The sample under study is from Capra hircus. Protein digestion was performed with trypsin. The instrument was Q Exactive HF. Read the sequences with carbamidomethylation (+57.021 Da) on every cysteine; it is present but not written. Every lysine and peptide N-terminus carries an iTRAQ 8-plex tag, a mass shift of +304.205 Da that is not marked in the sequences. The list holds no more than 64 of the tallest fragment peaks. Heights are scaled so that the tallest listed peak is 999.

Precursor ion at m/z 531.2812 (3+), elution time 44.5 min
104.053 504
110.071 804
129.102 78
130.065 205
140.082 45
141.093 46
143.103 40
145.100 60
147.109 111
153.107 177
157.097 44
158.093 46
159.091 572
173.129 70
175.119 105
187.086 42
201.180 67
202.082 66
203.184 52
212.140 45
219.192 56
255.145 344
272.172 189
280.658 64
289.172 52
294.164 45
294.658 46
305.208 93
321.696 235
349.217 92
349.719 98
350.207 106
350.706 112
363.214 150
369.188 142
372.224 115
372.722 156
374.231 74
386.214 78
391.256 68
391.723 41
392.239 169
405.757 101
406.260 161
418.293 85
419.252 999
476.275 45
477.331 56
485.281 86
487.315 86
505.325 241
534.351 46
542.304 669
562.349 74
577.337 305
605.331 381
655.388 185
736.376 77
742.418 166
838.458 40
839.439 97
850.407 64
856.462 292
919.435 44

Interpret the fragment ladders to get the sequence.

With m/z 531.2812 and charge 3+, the precursor has a neutral mass of 1590.822 Da.

y-ion series, C-terminus onward, starting at 19.018 (water plus a proton):
y1 175.119: +156.101 = R
y2 272.172: +97.053 = P
y3 386.214: +114.042 = N
y4 485.281: +99.067 = V
y5 542.304: +57.023 = G
y6 655.388: +113.084 = L/I
y7 742.418: +87.030 = S
y8 856.462: +114.044 = N
From the final y ion to the full peptide (MH+): 735.37 = residues left unassigned

b ladder as read from the N-terminus, with a proton (1.007) as the base:
b1 419.252: +418.245 = N with the terminal +304.21
b2 605.331: +186.079 = W
b3 736.376: +131.045 = M

The peptide in the match is NWMNSLGVNPR, at 1590.824 Da by calculation. These steps cannot tell L from I.

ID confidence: very strong
Annotation: 175.119 y1 +R | 272.172 y2 +P | 386.214 y3 +N | 485.281 y4 +V | 542.304 y5 +G | 655.388 y6 +L | 742.418 y7 +S | 856.462 y8 +N | 419.252 b1 +N | 605.331 b2 +W | 736.376 b3 +M | 158.093 y1-NH3 | 255.145 y2-NH3 | 369.188 y3-NH3 | 838.458 y8-H2O | 839.439 y8-NH3 | 919.435 b5-H2O | 391.256 a1 | 577.337 a2 | 129.102 internal GV-CO | 157.097 internal GV | 202.082 internal NS | 104.053 imm(M) | 159.091 imm(W)